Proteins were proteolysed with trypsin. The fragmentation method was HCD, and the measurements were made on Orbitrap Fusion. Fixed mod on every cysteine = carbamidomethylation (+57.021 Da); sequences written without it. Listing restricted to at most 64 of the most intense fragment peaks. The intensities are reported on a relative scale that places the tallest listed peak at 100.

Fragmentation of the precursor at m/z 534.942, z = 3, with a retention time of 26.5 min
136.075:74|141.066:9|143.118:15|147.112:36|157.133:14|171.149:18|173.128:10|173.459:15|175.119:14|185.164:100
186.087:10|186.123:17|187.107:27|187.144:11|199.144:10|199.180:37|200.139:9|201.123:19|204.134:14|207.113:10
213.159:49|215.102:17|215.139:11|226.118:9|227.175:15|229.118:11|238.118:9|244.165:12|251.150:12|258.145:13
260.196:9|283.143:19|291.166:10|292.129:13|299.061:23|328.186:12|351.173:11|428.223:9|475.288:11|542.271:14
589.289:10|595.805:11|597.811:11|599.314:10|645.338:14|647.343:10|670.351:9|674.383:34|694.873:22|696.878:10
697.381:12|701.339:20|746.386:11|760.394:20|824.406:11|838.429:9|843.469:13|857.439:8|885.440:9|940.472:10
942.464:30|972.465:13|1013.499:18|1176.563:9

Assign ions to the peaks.
185.16 [a2], 136.08 [Imm-Y], 213.16 [b2], 147.11 [y1], 942.46 [y9], 1013.50 [y10], 292.13 [int. YAG], 328.19 [b3], 670.35 [y6], 1176.56 [y11], 885.44 [y8], 428.22 [y4]

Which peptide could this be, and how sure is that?
VIDVYAGSQIESGHK [near certain]

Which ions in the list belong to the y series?
y1, y4, y6, y8, y9, y10 and y11.